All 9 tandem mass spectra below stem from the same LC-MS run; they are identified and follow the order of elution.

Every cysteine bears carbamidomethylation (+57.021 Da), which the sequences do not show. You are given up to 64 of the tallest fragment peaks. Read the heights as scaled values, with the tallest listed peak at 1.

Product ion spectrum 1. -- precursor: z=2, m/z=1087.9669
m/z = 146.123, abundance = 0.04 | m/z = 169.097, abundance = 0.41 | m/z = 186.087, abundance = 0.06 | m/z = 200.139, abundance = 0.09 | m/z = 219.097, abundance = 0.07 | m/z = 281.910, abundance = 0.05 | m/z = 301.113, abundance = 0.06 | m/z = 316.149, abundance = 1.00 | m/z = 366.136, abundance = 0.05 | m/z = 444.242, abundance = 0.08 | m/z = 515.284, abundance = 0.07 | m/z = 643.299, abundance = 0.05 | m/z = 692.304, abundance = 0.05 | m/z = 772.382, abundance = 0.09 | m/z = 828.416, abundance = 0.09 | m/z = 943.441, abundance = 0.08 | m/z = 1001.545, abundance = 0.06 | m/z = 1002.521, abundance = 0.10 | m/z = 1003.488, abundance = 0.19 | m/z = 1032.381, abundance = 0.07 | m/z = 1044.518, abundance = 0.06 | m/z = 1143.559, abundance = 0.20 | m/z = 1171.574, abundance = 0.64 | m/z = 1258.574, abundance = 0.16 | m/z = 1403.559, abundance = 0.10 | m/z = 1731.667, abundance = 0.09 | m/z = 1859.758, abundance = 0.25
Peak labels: 219.097 is y2; 316.149 is y3; 444.242 is y4; 515.284 is y5; 772.382 is y8; 1143.559 is y12; 1258.574 is y13; 186.087 is b3; 301.113 is b4; 1032.381 is b11; 1403.559 is b15; 1731.667 is b19; 1859.758 is b20; 169.097 is int(PA); 200.139 is int(KA)
Leading candidate: GAGDGSDEEVDGKADGAEAKPAE
Match confidence: 0.90
Alternatives: n/a
Precursor mass error: -2.5 ppm; Protein: Myosin-9 (MYH9, P35579)

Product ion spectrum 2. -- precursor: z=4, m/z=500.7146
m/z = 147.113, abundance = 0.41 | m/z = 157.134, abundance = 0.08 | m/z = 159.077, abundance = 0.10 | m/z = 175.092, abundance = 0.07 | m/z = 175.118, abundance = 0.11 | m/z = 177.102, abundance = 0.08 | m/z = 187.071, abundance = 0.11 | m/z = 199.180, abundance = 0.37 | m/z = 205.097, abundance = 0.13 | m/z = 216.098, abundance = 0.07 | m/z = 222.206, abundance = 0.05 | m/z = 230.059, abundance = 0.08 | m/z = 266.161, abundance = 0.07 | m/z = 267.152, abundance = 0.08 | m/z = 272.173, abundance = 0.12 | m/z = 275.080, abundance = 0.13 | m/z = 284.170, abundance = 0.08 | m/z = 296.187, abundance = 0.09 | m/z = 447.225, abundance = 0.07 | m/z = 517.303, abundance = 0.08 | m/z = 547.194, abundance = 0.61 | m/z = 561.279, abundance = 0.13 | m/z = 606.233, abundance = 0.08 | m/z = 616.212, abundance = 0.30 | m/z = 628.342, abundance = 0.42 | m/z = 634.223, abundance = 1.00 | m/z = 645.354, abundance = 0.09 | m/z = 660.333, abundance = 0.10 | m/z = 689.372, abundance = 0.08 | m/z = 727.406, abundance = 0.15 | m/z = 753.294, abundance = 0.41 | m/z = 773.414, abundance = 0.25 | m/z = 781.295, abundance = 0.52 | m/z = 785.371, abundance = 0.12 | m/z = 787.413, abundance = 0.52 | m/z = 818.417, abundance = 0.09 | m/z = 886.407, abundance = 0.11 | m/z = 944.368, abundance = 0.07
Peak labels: 147.113 is y1; 284.170 is y2; 561.279 is y4; 785.371 is y6; 547.194 is b4; 634.223 is b5; 781.295 is b6; 266.161 is y2-H2O; 616.212 is b5-H2O; 606.233 is a5; 159.077 is int(GE-CO); 177.102 is int(FG-CO); 187.071 is int(GE); 205.097 is int(FG)
Leading candidate: CRDDSFFGETSHNYHK
Match confidence: 0.99
Alternatives: n/a
Precursor mass error: +0.7 ppm; Protein: Matrin-3 (MATR3, P43243)

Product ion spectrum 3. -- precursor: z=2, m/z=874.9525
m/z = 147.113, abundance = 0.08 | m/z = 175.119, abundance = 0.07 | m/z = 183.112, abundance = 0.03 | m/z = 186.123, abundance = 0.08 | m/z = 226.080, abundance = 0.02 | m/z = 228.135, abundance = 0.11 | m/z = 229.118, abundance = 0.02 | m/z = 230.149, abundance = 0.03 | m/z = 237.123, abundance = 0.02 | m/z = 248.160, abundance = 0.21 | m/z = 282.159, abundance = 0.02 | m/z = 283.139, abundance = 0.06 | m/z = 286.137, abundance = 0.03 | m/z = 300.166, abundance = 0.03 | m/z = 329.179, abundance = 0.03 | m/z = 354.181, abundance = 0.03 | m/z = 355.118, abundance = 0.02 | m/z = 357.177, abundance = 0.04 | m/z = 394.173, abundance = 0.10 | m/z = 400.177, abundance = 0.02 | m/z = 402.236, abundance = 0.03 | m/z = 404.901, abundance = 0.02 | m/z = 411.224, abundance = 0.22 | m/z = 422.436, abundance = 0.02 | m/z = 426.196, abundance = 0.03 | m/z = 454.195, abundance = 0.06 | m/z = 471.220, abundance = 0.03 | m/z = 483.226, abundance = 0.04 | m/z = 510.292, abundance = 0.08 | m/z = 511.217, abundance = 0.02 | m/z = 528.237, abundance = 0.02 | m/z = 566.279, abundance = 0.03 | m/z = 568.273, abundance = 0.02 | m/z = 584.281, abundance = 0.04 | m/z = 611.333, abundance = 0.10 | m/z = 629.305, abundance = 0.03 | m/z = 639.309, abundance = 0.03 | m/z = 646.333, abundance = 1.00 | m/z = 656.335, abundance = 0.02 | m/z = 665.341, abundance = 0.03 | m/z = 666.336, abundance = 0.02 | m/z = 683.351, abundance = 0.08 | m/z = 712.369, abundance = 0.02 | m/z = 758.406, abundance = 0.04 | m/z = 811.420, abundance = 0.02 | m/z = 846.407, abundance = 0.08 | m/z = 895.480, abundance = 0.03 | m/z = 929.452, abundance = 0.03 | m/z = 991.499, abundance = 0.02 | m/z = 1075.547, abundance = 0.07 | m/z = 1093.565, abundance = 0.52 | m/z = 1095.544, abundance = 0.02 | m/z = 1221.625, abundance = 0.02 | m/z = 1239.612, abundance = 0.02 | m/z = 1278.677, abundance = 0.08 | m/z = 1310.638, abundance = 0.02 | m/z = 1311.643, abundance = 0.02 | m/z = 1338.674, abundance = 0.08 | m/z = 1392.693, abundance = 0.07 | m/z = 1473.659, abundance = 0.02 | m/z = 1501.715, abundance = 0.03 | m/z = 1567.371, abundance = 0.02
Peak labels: 147.113 is y1; 248.160 is y2; 411.224 is y3; 510.292 is y4; 611.333 is y5; 758.406 is y6; 895.480 is y7; 1093.565 is y9; 1278.677 is y11; 228.135 is b3; 357.177 is b4; 471.220 is b5; 528.237 is b6; 656.335 is b7; 991.499 is b10; 1239.612 is b12; 1338.674 is b13; 230.149 is y2-H2O; 1075.547 is y9-H2O; 454.195 is b5-NH3; 511.217 is b6-NH3; 639.309 is b7-NH3; 329.179 is a4; 186.123 is int(GK); 229.118 is int(VE); 286.137 is int(GVE); 300.166 is int(NGK); 584.281 is int(PTHFT); 683.351 is int(PTHFTV)
Leading candidate: AGVENGKPTHFTVYTK
Match confidence: 0.99
Alternatives: n/a
Precursor mass error: +0.6 ppm; Protein: Filamin-B (FLNB, O75369)

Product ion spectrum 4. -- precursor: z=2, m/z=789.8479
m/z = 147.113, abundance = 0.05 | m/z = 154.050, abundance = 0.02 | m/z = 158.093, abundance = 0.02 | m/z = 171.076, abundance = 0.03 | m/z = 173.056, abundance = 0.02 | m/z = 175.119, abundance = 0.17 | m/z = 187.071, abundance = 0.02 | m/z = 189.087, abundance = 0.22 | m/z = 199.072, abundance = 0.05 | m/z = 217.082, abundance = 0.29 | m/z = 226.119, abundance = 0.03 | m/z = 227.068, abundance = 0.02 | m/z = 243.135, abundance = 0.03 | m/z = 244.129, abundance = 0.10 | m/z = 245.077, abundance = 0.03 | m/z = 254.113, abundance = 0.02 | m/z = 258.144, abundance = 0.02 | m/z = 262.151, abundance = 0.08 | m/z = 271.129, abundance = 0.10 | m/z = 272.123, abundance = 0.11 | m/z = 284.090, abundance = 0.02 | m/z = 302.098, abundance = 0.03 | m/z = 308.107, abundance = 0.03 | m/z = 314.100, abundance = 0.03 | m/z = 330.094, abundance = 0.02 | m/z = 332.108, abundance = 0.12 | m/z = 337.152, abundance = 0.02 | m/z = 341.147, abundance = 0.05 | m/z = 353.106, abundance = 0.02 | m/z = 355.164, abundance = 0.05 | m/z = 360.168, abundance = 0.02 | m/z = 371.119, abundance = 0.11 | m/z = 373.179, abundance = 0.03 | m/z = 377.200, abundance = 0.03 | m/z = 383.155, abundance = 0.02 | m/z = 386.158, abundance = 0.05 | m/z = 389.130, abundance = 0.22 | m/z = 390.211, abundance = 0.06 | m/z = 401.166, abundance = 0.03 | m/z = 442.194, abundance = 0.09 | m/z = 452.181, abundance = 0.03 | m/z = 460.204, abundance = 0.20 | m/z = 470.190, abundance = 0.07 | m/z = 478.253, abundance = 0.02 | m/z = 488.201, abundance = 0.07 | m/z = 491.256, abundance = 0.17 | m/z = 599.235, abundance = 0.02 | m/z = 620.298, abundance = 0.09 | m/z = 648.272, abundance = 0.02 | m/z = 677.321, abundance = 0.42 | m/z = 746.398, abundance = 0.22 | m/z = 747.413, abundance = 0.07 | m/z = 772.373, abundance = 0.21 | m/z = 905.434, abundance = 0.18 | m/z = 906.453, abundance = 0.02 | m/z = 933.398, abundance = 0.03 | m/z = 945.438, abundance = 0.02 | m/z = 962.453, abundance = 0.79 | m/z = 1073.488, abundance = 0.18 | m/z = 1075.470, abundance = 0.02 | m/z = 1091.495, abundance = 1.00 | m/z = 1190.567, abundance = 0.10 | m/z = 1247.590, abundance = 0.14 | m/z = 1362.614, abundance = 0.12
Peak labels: 175.119 is y1; 262.151 is y2; 390.211 is y3; 491.256 is y4; 620.298 is y5; 677.321 is y6; 905.434 is y8; 962.453 is y9; 1091.495 is y10; 1190.567 is y11; 1247.590 is y12; 1362.614 is y13; 217.082 is b2; 332.108 is b3; 389.130 is b4; 488.201 is b5; 158.093 is y1-NH3; 373.179 is y3-NH3; 945.438 is y9-NH3; 1073.488 is y10-H2O; 199.072 is b2-H2O; 314.100 is b3-H2O; 371.119 is b4-H2O; 470.190 is b5-H2O; 599.235 is b6-H2O; 189.087 is a2; 460.204 is a5; 173.056 is int(DG); 187.071 is int(EG); 227.068 is int(ED-H2O); 245.077 is int(ED); 272.123 is int(DGV); 302.098 is int(EDG); 401.166 is int(EDGV)
Leading candidate: SEDGVEGDLGETQSR
Match confidence: 0.99
Alternatives: n/a
Precursor mass error: +0.5 ppm; Protein: Neuroblast differentiation-associated protein AHNAK (AHNAK, Q09666)

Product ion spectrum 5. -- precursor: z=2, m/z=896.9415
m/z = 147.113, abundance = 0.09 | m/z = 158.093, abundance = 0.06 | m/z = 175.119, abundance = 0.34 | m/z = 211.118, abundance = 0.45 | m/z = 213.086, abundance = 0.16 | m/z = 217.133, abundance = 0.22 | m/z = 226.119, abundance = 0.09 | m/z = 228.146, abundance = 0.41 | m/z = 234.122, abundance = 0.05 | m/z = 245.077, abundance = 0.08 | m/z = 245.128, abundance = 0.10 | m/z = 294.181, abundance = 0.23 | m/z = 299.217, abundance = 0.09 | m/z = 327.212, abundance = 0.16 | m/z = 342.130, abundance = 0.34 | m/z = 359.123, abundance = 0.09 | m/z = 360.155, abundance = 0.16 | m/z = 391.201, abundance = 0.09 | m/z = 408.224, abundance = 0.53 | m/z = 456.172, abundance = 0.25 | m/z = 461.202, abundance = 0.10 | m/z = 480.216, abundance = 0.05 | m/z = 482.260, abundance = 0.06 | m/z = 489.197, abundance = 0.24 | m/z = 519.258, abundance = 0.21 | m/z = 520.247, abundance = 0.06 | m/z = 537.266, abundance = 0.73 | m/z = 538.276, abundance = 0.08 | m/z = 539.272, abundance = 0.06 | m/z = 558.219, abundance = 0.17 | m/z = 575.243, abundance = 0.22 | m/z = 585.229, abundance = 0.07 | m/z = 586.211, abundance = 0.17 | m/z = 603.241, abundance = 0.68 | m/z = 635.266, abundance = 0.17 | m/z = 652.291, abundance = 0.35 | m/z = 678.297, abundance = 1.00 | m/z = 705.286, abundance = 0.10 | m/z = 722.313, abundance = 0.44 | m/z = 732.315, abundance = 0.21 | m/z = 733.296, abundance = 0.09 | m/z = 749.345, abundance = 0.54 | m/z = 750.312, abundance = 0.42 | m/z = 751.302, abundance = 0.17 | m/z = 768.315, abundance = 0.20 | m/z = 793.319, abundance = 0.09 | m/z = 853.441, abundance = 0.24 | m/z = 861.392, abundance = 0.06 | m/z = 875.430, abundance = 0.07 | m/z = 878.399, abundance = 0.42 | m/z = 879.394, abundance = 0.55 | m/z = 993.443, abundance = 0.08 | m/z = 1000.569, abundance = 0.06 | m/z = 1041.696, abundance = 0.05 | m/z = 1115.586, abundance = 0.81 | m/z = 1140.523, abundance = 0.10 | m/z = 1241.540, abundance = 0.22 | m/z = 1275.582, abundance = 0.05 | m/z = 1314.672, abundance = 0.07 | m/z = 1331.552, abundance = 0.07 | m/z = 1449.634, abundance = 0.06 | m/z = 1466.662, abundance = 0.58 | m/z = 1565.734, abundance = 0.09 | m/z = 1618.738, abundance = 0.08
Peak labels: 175.119 is y1; 678.297 is y6; 793.319 is y7; 993.443 is y9; 1140.523 is y10; 1241.540 is y11; 1466.662 is y13; 1565.734 is y14; 228.146 is b2; 327.212 is b3; 1000.569 is b9; 1115.586 is b10; 1618.738 is b15; 158.093 is y1-NH3; 1449.634 is y13-NH3; 211.118 is b2-NH3; 299.217 is a3
Leading candidate: ARVPQTFTVDCSQAGR
Match confidence: 0.99
Alternatives: n/a
Precursor mass error: -0.1 ppm; Protein: Filamin-C (FLNC, Q14315)

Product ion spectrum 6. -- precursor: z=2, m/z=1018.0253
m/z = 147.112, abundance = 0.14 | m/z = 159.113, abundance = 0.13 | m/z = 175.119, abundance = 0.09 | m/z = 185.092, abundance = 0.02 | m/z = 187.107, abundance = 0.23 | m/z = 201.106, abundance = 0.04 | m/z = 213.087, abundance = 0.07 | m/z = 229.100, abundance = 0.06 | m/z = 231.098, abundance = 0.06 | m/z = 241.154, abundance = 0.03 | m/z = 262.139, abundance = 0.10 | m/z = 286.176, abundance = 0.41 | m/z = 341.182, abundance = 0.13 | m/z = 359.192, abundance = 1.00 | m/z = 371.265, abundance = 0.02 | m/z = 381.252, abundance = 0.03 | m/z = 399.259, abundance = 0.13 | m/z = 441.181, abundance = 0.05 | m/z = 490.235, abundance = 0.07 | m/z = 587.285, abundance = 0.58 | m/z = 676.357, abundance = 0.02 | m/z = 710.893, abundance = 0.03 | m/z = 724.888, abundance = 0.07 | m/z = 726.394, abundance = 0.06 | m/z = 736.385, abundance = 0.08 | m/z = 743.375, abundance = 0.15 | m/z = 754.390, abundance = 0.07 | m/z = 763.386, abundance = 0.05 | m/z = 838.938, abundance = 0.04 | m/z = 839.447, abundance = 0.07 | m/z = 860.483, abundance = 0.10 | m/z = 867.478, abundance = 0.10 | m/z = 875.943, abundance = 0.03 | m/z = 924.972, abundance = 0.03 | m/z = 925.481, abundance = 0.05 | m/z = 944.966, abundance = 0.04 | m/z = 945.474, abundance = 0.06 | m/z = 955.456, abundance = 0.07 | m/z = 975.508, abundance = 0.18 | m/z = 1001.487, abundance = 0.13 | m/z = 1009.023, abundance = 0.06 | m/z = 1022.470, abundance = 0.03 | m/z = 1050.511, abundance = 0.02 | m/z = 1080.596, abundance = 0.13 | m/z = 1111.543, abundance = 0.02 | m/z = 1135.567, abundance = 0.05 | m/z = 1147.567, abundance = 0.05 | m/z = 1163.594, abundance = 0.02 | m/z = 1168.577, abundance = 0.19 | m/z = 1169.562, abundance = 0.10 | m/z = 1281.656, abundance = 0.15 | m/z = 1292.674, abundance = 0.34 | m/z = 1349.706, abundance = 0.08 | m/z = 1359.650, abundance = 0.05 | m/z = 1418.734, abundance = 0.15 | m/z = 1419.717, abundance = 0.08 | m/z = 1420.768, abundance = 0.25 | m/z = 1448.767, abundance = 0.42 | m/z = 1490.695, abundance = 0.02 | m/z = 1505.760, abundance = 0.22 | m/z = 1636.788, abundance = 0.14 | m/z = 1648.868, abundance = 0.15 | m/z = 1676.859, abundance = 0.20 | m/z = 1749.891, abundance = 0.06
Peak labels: 147.112 is y1; 262.139 is y2; 359.192 is y3; 490.235 is y4; 587.285 is y5; 743.375 is y7; 955.456 is y9; 1111.543 is y10; 1168.577 is y11; 1281.656 is y12; 1418.734 is y13; 1505.760 is y14; 1636.788 is y15; 1749.891 is y16; 924.972 is y17^2; 187.107 is b2; 286.176 is b3; 399.259 is b4; 754.390 is b7; 867.478 is b8; 1080.596 is b10; 1292.674 is b12; 1349.706 is b13; 1448.767 is b14; 724.888 is b14^2; 1676.859 is b16; 838.938 is b16^2; 944.966 is b18^2; 341.182 is y3-H2O; 381.252 is b4-H2O; 736.385 is b7-H2O; 159.113 is a2; 371.265 is a4; 726.394 is a7; 1420.768 is a14; 1648.868 is a16; 1009.023 is precursor-H2O^2; 185.092 is int(PD-CO); 201.106 is int(PM-CO); 213.087 is int(PD); 229.100 is int(PM); 441.181 is int(PMPD); 839.447 is b16^2+i; 925.481 is y17^2+i; 945.474 is b18^2+i
Leading candidate: SVVLMSHLGRPDGVPMPDK
Match confidence: 0.99
Alternatives: n/a
Precursor mass error: -1.5 ppm; Protein: Phosphoglycerate kinase 1 (PGK1, P00558)

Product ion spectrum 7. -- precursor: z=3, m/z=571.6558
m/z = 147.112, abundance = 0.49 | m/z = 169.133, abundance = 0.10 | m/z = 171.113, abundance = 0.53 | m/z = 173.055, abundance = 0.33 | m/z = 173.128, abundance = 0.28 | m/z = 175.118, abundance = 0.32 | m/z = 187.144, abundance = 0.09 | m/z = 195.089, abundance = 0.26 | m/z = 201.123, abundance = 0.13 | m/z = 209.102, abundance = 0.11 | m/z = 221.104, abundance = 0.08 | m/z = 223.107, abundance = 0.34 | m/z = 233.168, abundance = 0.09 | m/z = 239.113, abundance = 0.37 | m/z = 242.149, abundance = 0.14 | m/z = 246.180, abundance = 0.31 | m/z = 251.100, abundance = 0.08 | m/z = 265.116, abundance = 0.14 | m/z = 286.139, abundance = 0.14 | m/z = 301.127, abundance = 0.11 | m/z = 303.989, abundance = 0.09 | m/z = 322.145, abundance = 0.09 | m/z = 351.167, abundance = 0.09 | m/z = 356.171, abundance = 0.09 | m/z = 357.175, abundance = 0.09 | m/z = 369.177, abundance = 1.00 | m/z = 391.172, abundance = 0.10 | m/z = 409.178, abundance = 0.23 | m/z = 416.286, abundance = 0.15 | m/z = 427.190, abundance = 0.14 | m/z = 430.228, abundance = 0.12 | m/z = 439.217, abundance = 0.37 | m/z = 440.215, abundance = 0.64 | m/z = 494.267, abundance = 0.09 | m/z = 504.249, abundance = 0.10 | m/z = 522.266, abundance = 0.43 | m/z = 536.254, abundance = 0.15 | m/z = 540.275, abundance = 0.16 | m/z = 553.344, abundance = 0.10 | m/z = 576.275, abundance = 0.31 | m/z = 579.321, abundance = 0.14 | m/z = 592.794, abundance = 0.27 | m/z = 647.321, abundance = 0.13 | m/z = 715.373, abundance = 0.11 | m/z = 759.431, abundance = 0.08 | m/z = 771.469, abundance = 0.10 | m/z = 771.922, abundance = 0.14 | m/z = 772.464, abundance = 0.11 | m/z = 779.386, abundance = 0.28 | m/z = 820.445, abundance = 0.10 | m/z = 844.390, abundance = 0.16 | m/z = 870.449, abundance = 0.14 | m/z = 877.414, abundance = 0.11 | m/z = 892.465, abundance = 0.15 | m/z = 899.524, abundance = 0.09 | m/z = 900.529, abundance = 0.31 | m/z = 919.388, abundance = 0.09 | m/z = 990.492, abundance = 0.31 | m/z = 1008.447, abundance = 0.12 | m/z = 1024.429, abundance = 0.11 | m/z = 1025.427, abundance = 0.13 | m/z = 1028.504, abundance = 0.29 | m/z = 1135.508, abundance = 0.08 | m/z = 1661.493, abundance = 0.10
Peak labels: 147.112 is y1; 246.180 is y2; 416.286 is y4; 553.344 is y5; 715.373 is y12^2; 771.922 is y13^2; 171.113 is b2; 900.529 is b8; 892.465 is y8-H2O
Leading candidate: GLLSIRYPMEHGIVK
Match confidence: 0.99
Alternatives: n/a
Precursor mass error: +0.7 ppm; Protein: Alpha-centractin (ACTR1A, P61163)

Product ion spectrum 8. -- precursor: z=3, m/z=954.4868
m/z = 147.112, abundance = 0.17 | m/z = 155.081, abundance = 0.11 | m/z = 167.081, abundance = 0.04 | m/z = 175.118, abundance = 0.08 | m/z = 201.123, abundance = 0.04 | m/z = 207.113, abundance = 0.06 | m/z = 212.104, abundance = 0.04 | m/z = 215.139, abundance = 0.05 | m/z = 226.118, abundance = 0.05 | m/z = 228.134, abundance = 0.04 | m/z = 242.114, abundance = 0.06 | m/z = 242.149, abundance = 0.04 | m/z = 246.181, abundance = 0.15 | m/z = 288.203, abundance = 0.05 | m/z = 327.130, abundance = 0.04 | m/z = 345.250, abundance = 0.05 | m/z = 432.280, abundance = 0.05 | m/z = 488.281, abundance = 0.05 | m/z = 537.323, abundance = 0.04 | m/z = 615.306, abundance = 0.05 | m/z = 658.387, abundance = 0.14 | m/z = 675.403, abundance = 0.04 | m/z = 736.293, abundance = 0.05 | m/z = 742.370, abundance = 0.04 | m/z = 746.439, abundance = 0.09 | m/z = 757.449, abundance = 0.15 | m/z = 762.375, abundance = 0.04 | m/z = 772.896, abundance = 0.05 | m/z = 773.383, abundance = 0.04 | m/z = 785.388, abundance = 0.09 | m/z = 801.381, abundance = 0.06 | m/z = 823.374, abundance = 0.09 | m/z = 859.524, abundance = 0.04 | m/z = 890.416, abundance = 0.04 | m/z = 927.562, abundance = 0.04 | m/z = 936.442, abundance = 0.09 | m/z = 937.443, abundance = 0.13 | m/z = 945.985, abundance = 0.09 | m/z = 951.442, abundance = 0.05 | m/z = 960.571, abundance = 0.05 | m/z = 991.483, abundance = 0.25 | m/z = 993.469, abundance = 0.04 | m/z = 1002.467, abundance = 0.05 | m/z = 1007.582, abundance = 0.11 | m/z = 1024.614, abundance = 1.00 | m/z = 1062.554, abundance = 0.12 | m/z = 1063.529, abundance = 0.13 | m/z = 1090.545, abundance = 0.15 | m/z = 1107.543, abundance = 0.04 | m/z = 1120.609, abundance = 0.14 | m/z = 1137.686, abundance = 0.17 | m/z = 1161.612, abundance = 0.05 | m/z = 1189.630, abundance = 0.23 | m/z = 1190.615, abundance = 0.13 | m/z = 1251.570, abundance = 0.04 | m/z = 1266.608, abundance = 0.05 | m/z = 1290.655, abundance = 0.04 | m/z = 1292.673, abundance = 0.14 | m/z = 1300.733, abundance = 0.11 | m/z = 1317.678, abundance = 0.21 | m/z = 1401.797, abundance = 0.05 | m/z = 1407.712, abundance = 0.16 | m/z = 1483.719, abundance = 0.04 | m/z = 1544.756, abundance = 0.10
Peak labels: 147.112 is y1; 246.181 is y2; 345.250 is y3; 432.280 is y4; 675.403 is y7; 746.439 is y8; 859.524 is y9; 960.571 is y10; 1120.609 is y11; 1292.673 is y13; 1407.712 is y14; 1544.756 is y15; 772.896 is y15^2; 615.306 is b5; 762.375 is b6; 991.483 is b8; 1090.545 is b9; 1189.630 is b10; 1317.678 is b11; 785.388 is b13^2; 951.442 is b16^2; 658.387 is y7-NH3; 993.469 is b17-NH3^2; 1062.554 is a9
Leading candidate: RDLTEFTQVVQHDTACTIAATASVVK
Match confidence: 0.99
Alternatives: n/a
Precursor mass error: -0.1 ppm; Protein: BSD domain-containing protein 1 (BSDC1, Q9NW68)

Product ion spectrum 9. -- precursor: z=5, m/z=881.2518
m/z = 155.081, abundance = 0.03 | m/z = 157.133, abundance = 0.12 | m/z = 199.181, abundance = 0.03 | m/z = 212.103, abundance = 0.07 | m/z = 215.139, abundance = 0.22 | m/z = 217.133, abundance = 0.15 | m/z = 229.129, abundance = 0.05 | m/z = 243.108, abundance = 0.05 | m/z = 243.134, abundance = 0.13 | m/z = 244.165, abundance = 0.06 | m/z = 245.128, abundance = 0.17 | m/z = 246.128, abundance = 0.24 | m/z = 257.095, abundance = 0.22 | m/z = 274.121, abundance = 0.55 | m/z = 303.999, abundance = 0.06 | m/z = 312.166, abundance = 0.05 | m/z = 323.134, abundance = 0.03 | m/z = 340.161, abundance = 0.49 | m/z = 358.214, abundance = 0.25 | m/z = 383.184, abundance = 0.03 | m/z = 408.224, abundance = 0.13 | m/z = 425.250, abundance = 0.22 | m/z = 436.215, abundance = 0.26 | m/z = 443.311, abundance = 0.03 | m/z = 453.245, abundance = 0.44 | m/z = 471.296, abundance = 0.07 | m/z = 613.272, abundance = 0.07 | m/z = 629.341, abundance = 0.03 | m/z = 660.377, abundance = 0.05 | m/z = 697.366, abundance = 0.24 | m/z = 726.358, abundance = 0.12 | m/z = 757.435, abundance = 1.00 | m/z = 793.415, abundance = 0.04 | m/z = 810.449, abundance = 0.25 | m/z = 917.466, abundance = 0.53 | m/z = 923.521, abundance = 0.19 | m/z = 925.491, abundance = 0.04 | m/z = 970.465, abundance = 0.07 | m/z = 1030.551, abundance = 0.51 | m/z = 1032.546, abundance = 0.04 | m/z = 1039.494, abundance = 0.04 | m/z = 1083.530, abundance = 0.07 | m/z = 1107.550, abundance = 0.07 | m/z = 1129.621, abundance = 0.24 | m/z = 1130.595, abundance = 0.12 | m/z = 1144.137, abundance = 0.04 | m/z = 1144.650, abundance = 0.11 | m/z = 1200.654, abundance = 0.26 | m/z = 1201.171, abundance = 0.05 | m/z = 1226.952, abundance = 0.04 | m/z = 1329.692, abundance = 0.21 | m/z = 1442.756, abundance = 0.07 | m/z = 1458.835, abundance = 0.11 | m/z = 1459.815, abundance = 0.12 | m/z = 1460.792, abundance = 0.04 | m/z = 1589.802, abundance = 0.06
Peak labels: 244.165 is y2; 660.377 is y5; 757.435 is y6; 917.466 is y7; 1030.551 is y8; 1129.621 is y9; 1200.654 is y10; 1329.692 is y11; 1442.756 is y12; 274.121 is b2; 613.272 is b6; 726.358 is b7; 970.465 is b9; 246.128 is a2; 155.081 is int(PG); 212.103 is int(PGG); 215.139 is int(IE-CO); 217.133 is int(PF-CO); 243.108 is int(GGQ); 243.134 is int(IE); 245.128 is int(PF); 340.161 is int(PGGQ); 358.214 is int(LPF); 453.245 is int(PGGQL); 471.296 is int(LPFL)
Leading candidate: LCPGGQLPFLLYGTEVHTDTNKIEEFLEAVLCPPRYPK
Match confidence: 0.90
Alternatives: n/a
Precursor mass error: +1.1 ppm; Protein: Chloride intracellular channel protein 1 (CLIC1, O00299)

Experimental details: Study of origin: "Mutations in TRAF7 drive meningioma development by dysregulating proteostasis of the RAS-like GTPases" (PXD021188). The analysed material came from Homo sapiens. The study asks how loss of the E3 ubiquitin ligase TRAF7, mutated in meningioma, rewires the proteome of primary meningeal cells. These shotgun proteome runs likely compare TRAF7 knockdown (shTRAF7) with GFP control knockdown (shGFP), in triplicate. Tryptic digests of meningeal cells; about 3 µg peptides on an Ultimate 3000 RSLCnano with in-house C18 column and 140 min gradient, coupled to a Q Exactive HF; data-dependent top-16 acquisition, positive mode, HCD. Experimental condition: material: primary meningeal cells; extract: tryptic digest, total proteome. Enzymatic digestion was performed using trypsin. Spectra were acquired on Q Exactive HF.